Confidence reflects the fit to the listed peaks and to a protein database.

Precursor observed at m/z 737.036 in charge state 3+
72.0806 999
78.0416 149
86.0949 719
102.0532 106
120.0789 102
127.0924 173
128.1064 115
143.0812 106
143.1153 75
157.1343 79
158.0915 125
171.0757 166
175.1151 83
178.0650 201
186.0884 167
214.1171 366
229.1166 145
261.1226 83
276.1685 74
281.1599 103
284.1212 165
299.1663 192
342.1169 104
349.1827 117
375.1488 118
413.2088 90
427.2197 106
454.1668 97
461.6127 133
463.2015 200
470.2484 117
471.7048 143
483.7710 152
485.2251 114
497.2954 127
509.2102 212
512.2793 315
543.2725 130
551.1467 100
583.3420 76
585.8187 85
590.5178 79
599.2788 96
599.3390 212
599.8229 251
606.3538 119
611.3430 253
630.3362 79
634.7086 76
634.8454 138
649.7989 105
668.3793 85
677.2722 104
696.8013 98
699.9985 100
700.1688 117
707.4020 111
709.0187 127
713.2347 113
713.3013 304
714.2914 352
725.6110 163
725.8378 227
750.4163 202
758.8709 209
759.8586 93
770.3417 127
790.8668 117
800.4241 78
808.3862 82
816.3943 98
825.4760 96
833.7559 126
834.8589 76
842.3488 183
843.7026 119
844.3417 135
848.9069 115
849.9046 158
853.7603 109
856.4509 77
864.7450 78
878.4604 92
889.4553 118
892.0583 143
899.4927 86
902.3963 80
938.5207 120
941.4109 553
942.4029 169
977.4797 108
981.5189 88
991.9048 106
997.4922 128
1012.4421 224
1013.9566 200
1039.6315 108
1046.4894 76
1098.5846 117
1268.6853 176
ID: not identified

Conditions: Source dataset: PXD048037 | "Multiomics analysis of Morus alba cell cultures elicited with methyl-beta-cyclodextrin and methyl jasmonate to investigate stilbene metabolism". Material from Morus alba was analysed. The sample: material: suspension culture cells; extract: total protein, phenol extraction, tryptic digest. Enzyme used for proteolysis: trypsin. Fragmentation by CID; spectra measured on 6550 iFunnel Q-TOF LC/MS.